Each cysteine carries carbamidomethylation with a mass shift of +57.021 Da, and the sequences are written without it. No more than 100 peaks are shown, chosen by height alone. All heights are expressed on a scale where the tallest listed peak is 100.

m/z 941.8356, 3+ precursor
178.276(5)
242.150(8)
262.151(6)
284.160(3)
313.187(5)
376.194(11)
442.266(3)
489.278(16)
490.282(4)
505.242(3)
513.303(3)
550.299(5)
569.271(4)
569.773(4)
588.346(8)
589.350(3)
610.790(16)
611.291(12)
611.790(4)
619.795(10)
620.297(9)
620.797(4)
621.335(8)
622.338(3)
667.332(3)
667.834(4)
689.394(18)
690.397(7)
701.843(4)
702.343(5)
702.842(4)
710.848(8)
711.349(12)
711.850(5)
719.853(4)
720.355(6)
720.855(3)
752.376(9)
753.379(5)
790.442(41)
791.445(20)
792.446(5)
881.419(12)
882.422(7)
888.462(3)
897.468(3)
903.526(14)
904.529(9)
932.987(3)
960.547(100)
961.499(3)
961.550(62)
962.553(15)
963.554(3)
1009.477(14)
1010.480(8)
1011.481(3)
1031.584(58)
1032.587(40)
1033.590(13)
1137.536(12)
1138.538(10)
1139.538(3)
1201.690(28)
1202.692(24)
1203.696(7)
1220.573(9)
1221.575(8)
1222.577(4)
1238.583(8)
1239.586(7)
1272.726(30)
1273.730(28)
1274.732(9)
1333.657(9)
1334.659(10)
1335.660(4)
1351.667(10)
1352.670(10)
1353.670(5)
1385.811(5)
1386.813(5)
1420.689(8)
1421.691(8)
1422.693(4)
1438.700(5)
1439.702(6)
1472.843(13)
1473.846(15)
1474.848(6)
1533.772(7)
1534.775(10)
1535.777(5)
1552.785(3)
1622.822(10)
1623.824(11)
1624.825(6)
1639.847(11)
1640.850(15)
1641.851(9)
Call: VAIHEAMEQQTISIAK[Acetyl]AGITTVLNSR
Probability correct: 90%
Runners-up: -
Modifications: acetylation on K16; Molecular formula: C121H207N35O40S; Theoretical neutral mass: 2822.4960 Da; Precursor mass error: -3.9 ppm; Matched intensity: 93%; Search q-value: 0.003; Source protein: Minichromosome maintenance protein 5 (MCM5, P29496); Position in protein: 491-516; Species: Saccharomyces cerevisiae; Neutral mass: 2822.485 Da; Residues whose order the peaks leave open: V1-E5, S25-R26
Peaks accounted for: 242.15 -> int AK[Acetyl]; 262.15 -> y2; 313.19 -> int AK[Acetyl]A; 376.19 -> y3; 442.27 -> int SIAK[Acetyl]; 489.28 -> y4; 490.28 -> y4 M+1; 505.24 -> b9^2; 550.30 -> b5; 569.27 -> b10^2; 569.77 -> b10^2 M+1; 588.35 -> y5; 589.35 -> y5 M+1; 610.79 -> b11-H2O^2; 611.29 -> b11-H2O^2 M+1; 611.79 -> b11-H2O^2 M+2; 619.80 -> b11^2; 620.30 -> b11^2 M+1; 620.80 -> b11^2 M+2; 621.34 -> b6; 622.34 -> b6 M+1; 667.33 -> b12-H2O^2; 667.83 -> b12-H2O^2 M+1; 689.39 -> y6; 690.40 -> y6 M+1; 710.85 -> b13-H2O^2; 711.35 -> b13-H2O^2 M+1; 711.85 -> b13-H2O^2 M+2; 719.85 -> b13^2; 720.36 -> b13^2 M+1; 720.86 -> b13^2 M+2; 752.38 -> b7; 753.38 -> b7 M+1; 790.44 -> y7; 791.45 -> y7 M+1; 792.45 -> y7 M+2; 881.42 -> b8; 882.42 -> b8 M+1; 903.53 -> y8; 904.53 -> y8 M+1; 960.55 -> y9; 961.55 -> y9 M+1; 962.55 -> y9 M+2; 963.55 -> y9 M+3; 1009.48 -> b9; 1010.48 -> b9 M+1; 1011.48 -> b9 M+2; 1031.58 -> y10; 1032.59 -> y10 M+1; 1033.59 -> y10 M+2; 1137.54 -> b10; 1138.54 -> b10 M+1; 1139.54 -> b10 M+2; 1201.69 -> y11; 1202.69 -> y11 M+1; 1203.70 -> y11 M+2; 1220.57 -> b11-H2O; 1221.58 -> b11-H2O M+1; 1222.58 -> b11-H2O M+2; 1238.58 -> b11; 1239.59 -> b11 M+1; 1272.73 -> y12; 1273.73 -> y12 M+1; 1274.73 -> y12 M+2; 1333.66 -> b12-H2O; 1334.66 -> b12-H2O M+1; 1335.66 -> b12-H2O M+2; 1351.67 -> b12; 1352.67 -> b12 M+1; 1353.67 -> b12 M+2; 1385.81 -> y13; 1386.81 -> y13 M+1; 1420.69 -> b13-H2O; 1421.69 -> b13-H2O M+1; 1422.69 -> b13-H2O M+2; 1438.70 -> b13; 1439.70 -> b13 M+1; 1472.84 -> y14; 1473.85 -> y14 M+1; 1474.85 -> y14 M+2; 1533.77 -> b14-H2O; 1534.78 -> b14-H2O M+1; 1535.78 -> b14-H2O M+2; 1622.82 -> b15; 1623.82 -> b15 M+1; 1624.83 -> b15 M+2

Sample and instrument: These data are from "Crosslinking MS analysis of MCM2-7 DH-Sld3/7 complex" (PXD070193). This sample is of Saccharomyces cerevisiae origin. The sample: run type: fraction series; material: purified MCM2-7 double hexamer-Sld3/Sld7 protein complex; treatment: BS3 crosslinking; dose: 5 mM BS3; extract: tryptic peptides, size exclusion enriched crosslinked peptides; fraction: SEC fraction 7. Enzyme used for proteolysis: trypsin. MS used: Orbitrap Fusion Lumos.